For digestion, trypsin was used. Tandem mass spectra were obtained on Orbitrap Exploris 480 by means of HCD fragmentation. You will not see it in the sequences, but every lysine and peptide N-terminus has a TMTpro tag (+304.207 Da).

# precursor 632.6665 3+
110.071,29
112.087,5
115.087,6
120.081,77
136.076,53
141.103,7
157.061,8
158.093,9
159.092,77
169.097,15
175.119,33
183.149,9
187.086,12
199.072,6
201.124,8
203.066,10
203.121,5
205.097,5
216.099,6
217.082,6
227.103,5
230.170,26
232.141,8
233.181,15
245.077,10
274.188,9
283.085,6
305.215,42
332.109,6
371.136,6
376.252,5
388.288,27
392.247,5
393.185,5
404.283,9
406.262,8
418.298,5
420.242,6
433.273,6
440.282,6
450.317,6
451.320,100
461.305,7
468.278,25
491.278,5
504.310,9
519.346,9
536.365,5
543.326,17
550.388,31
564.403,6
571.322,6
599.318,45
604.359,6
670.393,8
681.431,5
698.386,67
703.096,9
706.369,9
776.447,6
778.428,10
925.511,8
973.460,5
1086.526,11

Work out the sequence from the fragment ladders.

Converting the precursor at m/z 632.6665 (3+) to neutral mass gives 1894.978 Da.

y ladder (C-terminus first), start = water + proton (19.018):
y1 451.320: +432.302 = K(+304.21)
y2 550.388: +99.068 = V
y3 681.431: +131.043 = M
MH+ exceeds the last y ion by 1214.55, corresponding to a stretch that the mass alone does not identify

b series from the N-terminal end, starting value H+ (1.007):
b1 468.278: +467.271 = Y with the terminal +304.21
b2 599.318: +131.040 = M
b3 698.386: +99.068 = V
b(n) 1086.526: +388.140 = a stretch that the mass alone does not identify

Across the two ladders, b 1086.526 to the complement of y 681.431: 129.04 = E

These singly charged ions give only part of the sequence: YMV(388.140 Da)EMVK.

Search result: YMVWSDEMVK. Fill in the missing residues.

388.140 Da is WSD, whose residues add up to 388.138.
Peptide mass: 1894.982 Da (calculated).

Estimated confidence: firm
Assignments: {"451.320": "y(1)", "159.092": "W immonium", "698.386": "b(3)", "136.076": "Y immonium", "599.318": "b(2)", "305.215": "tag ion", "550.388": "y(2)", "468.278": "b(1)", "1086.526": "b(6)", "203.066": "internal SD", "245.077": "internal DE", "670.393": "a(3)", "440.282": "a(1)", "217.082": "internal DE-CO", "571.322": "a(2)", "332.109": "internal SDE", "681.431": "y(3)"}